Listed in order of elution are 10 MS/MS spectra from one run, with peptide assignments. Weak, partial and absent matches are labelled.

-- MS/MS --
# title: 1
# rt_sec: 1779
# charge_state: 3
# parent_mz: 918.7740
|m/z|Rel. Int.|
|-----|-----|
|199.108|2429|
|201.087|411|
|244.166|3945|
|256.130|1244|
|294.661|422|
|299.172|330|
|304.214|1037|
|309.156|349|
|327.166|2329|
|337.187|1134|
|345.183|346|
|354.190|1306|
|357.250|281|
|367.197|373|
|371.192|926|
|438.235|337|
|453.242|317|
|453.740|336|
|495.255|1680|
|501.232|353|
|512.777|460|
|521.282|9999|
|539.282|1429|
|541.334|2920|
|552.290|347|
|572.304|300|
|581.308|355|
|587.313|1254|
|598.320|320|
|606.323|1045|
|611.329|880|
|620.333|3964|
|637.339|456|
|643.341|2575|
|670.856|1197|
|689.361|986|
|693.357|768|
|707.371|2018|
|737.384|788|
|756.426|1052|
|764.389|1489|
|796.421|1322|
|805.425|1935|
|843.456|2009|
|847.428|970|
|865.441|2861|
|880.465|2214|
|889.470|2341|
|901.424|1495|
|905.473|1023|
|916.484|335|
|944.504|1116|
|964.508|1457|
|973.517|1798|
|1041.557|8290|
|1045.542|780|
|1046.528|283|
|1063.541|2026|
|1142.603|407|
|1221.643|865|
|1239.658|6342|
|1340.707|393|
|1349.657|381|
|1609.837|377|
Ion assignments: none made
Peptide: no confident match

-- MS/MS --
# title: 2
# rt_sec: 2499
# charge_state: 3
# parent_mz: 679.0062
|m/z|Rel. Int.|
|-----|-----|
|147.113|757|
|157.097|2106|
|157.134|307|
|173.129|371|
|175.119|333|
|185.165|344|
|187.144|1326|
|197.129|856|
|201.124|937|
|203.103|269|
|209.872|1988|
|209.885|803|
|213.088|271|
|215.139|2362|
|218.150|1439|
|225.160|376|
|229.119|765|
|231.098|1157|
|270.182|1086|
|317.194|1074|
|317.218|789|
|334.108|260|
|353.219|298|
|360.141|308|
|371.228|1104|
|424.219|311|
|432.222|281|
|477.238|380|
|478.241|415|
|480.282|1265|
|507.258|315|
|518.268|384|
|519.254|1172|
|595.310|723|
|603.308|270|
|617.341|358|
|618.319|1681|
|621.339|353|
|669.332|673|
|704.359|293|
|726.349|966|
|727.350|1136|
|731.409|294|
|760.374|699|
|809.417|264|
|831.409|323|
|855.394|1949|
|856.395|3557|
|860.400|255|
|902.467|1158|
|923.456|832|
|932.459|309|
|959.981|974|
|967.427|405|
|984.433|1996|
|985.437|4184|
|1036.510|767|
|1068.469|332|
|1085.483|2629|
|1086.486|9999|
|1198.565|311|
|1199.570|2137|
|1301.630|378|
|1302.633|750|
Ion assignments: none made
Peptide: no peptide assigned
Some peaks fit a peptide that may have been co-isolated: GVITEEMDYVAK, 2+, precursor 677.83. Ions: y1 147.113, b2 157.097, y2 218.150, b3 270.182, y3 317.218, b4 371.228, y4 480.282, y5 595.310, y6 726.349, y7 855.394, y8 984.433, y9 1085.483, y10 1198.565

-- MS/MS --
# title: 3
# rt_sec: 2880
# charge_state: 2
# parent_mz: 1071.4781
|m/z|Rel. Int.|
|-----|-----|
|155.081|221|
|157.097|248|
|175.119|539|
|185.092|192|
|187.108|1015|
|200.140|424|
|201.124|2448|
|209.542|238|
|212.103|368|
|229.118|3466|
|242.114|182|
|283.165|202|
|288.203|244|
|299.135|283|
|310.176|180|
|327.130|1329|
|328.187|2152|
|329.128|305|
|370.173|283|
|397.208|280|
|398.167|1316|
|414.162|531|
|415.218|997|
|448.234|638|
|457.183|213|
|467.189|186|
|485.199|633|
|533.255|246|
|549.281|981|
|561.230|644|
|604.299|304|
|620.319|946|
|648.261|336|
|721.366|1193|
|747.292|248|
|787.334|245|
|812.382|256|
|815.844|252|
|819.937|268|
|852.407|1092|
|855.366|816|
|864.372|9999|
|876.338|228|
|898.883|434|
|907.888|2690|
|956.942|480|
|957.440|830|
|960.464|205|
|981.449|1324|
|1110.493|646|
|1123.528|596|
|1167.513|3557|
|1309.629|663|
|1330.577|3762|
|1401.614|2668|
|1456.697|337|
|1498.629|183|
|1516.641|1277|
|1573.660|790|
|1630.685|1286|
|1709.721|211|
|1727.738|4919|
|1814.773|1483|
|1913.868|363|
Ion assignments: y17 1727.738, y17^2+ 864.372, y18 +S 1814.773, y18^2+ 907.888, b2 +DL 229.118, b3 +V 328.187, b4 +S 415.218, y17-H2O 1709.721, y17-H2O^2+ 855.366, y18-H2O^2+ 898.883, b3-H2O 310.176, b4-H2O 397.208, a2 201.124, internal VS 187.108
Peptide: DLVSGDSRSGSC[+57.0215]SGQGRDSSK, probability 0.60
Probable second peptide in the scan: NLPAC[+57.0215]QFSVYEQVAGEEAK, 2+, precursor 1070.50. Ions: y5 533.255, y9 960.464, y10 1123.528, y12 1309.629, y13 1456.697

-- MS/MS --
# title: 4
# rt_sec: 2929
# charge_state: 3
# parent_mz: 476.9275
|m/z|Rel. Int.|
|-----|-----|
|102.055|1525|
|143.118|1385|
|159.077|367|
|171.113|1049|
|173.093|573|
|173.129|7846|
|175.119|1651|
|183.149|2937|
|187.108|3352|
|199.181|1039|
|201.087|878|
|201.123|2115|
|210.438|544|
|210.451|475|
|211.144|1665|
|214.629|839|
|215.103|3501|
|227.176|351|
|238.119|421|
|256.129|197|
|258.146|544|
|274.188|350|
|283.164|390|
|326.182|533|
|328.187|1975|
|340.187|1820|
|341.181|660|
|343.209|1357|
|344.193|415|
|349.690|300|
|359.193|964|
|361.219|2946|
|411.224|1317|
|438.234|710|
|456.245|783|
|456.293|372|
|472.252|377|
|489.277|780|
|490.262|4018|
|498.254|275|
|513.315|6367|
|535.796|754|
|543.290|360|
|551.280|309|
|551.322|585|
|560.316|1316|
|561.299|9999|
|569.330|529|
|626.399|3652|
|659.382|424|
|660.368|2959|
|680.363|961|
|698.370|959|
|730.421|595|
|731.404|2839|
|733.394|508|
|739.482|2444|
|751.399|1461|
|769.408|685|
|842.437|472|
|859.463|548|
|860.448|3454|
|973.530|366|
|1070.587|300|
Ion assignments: none made
Peptide: unidentified
Some peaks fit a peptide that may have been co-isolated: SLGTPIEAVAQSVR, 3+, precursor 476.60. Ions: y1 175.119, b2 201.123, b3 258.146, y2 274.188, b4 359.193, y3 361.219, b5 456.245, y4 489.277, y5 560.316, b6 569.330, y6 659.382, b7 698.370, y7 730.421, b8 769.408, y8 859.463

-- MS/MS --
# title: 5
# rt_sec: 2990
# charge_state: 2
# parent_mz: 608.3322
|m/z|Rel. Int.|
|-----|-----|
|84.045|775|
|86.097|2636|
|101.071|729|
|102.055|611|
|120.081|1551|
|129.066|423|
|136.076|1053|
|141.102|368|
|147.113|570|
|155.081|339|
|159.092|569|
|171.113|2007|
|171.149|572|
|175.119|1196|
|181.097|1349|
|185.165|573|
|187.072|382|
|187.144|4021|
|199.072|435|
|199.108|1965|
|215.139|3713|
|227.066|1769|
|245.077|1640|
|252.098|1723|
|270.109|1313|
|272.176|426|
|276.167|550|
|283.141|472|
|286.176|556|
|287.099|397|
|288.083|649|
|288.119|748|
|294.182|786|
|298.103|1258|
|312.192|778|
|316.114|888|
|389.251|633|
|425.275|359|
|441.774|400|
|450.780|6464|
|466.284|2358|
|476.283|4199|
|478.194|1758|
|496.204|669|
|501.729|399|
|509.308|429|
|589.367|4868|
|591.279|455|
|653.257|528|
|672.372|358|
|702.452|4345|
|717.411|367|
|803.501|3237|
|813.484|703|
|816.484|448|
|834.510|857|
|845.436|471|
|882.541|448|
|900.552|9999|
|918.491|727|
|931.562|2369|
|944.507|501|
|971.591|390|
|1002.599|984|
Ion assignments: y1 +K 147.113, y6 717.411, y7 +V 816.484, b3 +NGD 287.099, y5-NH3^2+ 286.176, E-H2O immonium 84.045, L/I immonium 86.097, Q immonium 101.071, E immonium 102.055
Peptide: NGDIVEIVTQK, probability 0.25

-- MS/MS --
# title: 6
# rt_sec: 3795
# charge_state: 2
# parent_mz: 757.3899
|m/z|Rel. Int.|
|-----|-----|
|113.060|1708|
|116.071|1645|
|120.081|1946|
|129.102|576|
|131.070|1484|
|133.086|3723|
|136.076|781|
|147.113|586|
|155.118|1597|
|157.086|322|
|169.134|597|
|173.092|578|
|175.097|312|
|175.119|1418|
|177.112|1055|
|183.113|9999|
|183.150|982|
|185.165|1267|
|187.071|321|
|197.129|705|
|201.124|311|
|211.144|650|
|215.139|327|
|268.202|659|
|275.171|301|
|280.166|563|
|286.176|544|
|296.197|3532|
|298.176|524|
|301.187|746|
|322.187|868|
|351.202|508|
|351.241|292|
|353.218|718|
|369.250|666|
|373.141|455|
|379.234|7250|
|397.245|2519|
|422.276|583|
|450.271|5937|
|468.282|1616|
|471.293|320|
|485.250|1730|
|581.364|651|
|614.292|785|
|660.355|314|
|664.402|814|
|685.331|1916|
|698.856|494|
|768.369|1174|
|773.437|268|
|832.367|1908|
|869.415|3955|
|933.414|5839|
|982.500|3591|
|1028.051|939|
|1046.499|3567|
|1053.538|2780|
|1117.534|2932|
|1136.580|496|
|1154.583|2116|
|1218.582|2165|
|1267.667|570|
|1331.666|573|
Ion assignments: none made
Peptide: unidentified

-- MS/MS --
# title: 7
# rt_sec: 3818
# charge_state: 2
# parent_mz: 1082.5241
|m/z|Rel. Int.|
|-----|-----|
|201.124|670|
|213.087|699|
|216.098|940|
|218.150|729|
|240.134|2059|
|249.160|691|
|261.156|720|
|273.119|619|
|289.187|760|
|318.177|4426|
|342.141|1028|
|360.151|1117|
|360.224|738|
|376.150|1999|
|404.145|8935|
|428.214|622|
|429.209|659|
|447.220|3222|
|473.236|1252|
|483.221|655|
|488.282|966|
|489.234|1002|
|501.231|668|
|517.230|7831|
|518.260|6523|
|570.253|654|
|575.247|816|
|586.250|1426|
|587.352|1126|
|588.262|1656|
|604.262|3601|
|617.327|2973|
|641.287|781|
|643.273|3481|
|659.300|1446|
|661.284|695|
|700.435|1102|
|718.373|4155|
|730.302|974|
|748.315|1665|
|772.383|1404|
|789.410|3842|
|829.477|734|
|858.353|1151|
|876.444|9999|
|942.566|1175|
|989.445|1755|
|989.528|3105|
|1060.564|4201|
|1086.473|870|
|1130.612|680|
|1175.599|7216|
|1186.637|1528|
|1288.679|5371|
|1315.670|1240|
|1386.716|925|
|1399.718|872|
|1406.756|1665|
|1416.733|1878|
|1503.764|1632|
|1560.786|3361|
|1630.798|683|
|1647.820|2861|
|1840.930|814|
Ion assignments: none made
Peptide: no peptide assigned

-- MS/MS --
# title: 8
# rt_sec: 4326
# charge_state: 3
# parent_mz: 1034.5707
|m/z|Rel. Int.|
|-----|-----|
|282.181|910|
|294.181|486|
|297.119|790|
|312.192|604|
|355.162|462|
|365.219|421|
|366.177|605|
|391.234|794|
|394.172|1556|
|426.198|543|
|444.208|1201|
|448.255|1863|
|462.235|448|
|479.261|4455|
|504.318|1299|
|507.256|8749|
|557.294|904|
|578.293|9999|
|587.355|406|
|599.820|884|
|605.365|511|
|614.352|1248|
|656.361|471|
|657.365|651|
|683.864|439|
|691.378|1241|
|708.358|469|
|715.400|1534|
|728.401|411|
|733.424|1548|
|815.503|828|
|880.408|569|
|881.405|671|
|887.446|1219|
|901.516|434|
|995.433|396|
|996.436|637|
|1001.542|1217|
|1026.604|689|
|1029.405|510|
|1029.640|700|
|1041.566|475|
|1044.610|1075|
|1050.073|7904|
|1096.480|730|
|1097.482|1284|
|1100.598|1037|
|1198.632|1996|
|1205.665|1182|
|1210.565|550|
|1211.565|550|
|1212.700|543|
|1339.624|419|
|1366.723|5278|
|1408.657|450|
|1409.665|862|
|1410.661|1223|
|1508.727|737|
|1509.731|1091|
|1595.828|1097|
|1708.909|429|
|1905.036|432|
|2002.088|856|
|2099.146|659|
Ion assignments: none made
Peptide: none found

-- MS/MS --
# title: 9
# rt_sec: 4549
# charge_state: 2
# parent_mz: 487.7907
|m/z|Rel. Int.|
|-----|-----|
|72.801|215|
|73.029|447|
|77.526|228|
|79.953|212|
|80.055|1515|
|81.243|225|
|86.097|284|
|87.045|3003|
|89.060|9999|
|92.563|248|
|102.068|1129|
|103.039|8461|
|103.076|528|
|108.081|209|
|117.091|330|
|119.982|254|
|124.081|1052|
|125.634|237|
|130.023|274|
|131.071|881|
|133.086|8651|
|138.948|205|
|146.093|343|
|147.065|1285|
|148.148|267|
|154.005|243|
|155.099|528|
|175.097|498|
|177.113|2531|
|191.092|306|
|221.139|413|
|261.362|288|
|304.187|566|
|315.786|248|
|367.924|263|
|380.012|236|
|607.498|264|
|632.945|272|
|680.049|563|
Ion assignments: none made
Peptide: no reliable match

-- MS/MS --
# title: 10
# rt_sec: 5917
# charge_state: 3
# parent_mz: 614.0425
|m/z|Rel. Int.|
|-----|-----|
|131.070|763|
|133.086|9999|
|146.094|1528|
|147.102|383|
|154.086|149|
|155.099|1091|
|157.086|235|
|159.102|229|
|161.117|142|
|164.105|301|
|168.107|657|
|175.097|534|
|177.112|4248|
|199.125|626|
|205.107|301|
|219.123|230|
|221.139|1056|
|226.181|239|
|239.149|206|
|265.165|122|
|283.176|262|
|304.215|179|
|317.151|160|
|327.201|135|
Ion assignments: none made
Peptide: no confident match

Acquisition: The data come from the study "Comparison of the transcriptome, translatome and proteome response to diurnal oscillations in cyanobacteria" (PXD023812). The sample was obtained from Synechocystis sp. PCC 6803 substr. GT-I. Conditions of this sample: strain: PCC 6803 substrain GT-I; material: cells; medium: BG-11; setting: turbidostat photobioreactor, artificial day-night light regime, 7% CO2. Protease for the digest: trypsin. MS2 spectra: HCD, acquired on Q Exactive HF.